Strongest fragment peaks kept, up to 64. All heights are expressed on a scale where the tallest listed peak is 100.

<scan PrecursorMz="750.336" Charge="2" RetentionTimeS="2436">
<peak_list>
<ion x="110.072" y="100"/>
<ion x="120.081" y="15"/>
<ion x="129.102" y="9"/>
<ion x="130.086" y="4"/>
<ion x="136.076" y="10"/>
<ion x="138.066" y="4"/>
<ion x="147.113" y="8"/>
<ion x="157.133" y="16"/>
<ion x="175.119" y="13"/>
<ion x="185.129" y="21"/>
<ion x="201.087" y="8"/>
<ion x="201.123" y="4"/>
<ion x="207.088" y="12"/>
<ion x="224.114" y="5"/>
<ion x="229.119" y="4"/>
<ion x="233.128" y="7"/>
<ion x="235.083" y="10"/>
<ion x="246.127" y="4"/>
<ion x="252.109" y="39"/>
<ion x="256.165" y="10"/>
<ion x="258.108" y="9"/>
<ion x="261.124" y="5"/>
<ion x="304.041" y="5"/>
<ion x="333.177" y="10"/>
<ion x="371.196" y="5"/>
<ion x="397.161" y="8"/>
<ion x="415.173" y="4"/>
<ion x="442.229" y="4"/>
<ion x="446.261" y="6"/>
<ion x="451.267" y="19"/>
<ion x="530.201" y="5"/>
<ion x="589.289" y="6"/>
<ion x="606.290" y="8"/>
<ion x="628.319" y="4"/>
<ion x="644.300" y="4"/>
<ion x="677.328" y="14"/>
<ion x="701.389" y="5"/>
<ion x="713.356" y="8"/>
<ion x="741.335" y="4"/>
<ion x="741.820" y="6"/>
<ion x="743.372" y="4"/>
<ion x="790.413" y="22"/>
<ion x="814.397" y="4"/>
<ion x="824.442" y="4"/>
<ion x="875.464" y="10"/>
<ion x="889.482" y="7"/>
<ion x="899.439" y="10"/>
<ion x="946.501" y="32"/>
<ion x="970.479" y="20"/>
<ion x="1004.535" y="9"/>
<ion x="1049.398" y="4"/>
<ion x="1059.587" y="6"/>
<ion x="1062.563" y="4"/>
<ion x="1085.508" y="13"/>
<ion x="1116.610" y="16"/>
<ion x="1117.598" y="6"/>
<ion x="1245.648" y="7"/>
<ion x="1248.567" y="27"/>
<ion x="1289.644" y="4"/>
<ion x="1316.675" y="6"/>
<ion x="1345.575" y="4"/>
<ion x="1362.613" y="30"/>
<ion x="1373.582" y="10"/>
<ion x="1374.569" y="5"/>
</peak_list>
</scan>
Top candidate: HNYDAWFDYLR [high]
PTMs: none | Calculated monoisotopic mass: 1498.6630 Da | Bond coverage: 8 of 10 | Source protein: Crooked neck-like protein 1 (CRNKL1, Q9BZJ0) | Position in protein: 489-499 | Organism: Homo sapiens | Measured neutral mass: 1498.657 Da
Fragment ions: immonium H = 110.072 | immonium F = 120.081 | immonium Y = 136.076 | y1 = 175.119 | a2 = 224.114 | b2-17 = 235.083 | b2 = 252.109 | b3-18 = 397.161 | b3 = 415.173 | y3 = 451.267 | b4 = 530.201 | y5 = 713.356 | precursor-18^2+ = 741.335 | precursor-17^2+ = 741.820 | y6 = 899.439 | y7 = 970.479 | y8 = 1085.508 | y9 = 1248.567 | y10-17 = 1345.575 | y10 = 1362.613
Apparently also in the isolation window: ALAEGLGVIAC[+57.0215]IGEK, charge 2, m/z 750.91; its peaks: y1 = 147.113 | b2 = 185.129 | b3 = 256.165 | y3 = 333.177 | b5 = 442.229 | y4 = 446.261 | y5 = 606.290 | y6 = 677.328 | y7 = 790.413 | y8 = 889.482 | y9 = 946.501 | y10 = 1059.587 | y11 = 1116.610 | y12 = 1245.648

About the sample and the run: The sample analysed here came from Homo sapiens. Conditions of this sample: run type: fraction series; strain: MHCC97H; material: cells; health: hepatocellular carcinoma; method: Q Exactive, data-dependent LC-MS/MS; fraction: fraction 11. The spectra were recorded with HCD fragmentation.